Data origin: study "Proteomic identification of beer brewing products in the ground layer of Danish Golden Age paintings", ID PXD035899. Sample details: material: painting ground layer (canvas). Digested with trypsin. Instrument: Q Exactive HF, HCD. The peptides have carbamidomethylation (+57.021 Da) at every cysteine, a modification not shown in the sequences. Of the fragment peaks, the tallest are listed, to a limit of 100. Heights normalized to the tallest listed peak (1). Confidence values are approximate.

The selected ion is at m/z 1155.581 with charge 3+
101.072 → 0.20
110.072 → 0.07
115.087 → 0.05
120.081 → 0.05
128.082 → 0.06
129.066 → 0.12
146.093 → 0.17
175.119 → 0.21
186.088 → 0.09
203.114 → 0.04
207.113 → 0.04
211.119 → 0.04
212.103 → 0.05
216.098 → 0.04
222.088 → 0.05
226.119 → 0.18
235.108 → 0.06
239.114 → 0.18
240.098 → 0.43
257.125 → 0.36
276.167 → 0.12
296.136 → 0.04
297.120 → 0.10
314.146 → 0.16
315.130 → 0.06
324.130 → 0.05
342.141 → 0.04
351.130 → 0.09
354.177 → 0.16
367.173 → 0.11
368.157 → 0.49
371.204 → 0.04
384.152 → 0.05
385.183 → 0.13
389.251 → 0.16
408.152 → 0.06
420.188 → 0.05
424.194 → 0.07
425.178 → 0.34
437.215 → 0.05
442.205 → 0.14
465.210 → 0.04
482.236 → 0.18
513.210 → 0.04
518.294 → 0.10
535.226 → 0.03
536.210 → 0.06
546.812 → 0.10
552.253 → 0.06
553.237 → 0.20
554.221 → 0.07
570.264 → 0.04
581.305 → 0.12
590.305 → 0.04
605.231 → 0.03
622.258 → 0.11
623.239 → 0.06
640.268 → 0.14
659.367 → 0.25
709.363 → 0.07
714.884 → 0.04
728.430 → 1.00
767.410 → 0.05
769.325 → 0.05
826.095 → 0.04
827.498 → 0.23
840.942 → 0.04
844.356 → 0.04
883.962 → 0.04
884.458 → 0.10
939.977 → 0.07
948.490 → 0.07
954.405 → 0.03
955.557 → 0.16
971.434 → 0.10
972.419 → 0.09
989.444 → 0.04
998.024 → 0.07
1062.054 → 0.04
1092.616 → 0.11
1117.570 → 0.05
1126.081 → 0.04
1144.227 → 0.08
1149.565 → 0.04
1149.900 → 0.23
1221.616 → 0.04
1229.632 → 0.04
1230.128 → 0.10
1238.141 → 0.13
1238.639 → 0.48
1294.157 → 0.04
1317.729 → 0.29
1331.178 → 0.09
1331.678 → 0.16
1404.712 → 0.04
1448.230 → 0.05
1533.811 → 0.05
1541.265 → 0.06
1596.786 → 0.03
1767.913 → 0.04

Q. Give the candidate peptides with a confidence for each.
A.
- QQQGQSFGQPQQQVQSFSQ(deam)PQHQVPIEITR [secure]

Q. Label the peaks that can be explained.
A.
a1 101.072
immonium H 110.072
immonium F 120.081
y1 175.119
int. QG 186.088
int. SF-CO 207.113
int. QS 216.098
int. QP 226.119
int. SF 235.108
b2-H2O 239.114
b2-NH3 240.098
b2 257.125
y2 276.167
int. QQG 314.146
int. QPQ 354.177
b3-H2O 367.173
b3-NH3 368.157
b3 385.183
y3 389.251
int. GQSF 420.188
b4-H2O 424.194
b4-NH3 425.178
b4 442.205
int. QPQQ 482.236
y4 518.294
y9++ 546.812
b5-H2O 552.253
b5-NH3 553.237
b5 570.264
int. PQQQV 581.305
int. PQHQV 590.305
b6-NH3 640.268
y11++ 659.367
int. PQQQVQ 709.363
y12-H2O++ 714.884
y6 728.430
y13++ 767.410
y7 827.498
y14++ 840.942
b8-NH3 844.356
y15++ 884.458
y16-NH3++ 939.977
y16++ 948.490
y8 955.557
b9-H2O 971.434
b9-NH3 972.419
b9 989.444
y17++ 998.024
y18++ 1062.054
y9 1092.616
y19-NH3++ 1117.570
y19++ 1126.081
prec-H2O+++ 1149.565
prec-NH3+++ 1149.900
y21-H2O++ 1229.632
y21-NH3++ 1230.128
y21++ 1238.639
y22-NH3++ 1294.157
y11 1317.729
y23++ 1331.178
y23++ isotope 1331.678
y24++ 1404.712
y25++ 1448.230
y13 1533.811
y15 1767.913